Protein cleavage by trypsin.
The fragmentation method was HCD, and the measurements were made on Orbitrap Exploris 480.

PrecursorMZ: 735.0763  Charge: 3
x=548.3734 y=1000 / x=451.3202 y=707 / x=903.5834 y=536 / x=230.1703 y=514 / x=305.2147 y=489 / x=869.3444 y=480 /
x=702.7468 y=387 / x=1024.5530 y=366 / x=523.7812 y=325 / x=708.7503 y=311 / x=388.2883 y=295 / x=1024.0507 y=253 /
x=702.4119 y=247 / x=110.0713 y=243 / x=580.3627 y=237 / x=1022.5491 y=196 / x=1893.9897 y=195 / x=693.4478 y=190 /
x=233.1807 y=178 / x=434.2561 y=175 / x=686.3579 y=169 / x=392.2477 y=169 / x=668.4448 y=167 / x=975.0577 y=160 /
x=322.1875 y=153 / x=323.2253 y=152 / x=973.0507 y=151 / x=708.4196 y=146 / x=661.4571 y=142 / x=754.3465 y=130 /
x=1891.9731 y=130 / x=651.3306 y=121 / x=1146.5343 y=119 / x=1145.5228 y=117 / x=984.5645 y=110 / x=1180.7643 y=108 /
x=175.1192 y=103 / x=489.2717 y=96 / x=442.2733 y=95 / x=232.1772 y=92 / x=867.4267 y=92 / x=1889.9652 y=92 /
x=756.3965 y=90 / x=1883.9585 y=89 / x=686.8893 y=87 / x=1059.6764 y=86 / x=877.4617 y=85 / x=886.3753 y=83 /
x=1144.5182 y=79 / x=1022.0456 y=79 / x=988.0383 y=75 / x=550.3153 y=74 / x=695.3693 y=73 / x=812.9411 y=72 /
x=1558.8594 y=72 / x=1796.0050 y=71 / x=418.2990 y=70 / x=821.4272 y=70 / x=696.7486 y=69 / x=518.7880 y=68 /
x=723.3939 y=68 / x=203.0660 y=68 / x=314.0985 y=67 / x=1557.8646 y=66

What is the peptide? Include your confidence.
[TMTpro]-STGPSSRS[Phospho]PSTLLPK[TMTpro]
Posterior probability: 0.85

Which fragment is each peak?
* 305.2147 = intact tag
* 392.2477 = b1
* 451.3202 = y1
* 489.2717 = b7 2+
* 523.7812 = b8-H3PO4 2+
* 548.3734 = y2
* 550.3153 = b3
* 661.4571 = y3
* 702.4119 = parent-H3PO4 3+
* 702.7468 = parent-H3PO4 3+ 13C
* 821.4272 = b6
* 1059.6764 = y7
* 1144.5182 = b8
* 1557.8646 = b13-H3PO4
* 1558.8594 = b13-H3PO4 13C

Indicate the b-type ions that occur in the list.
b1, b3, b6, b7 and b8.

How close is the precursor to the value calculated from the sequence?
The deviation from the calculated m/z of 735.0708 is +7.4 ppm.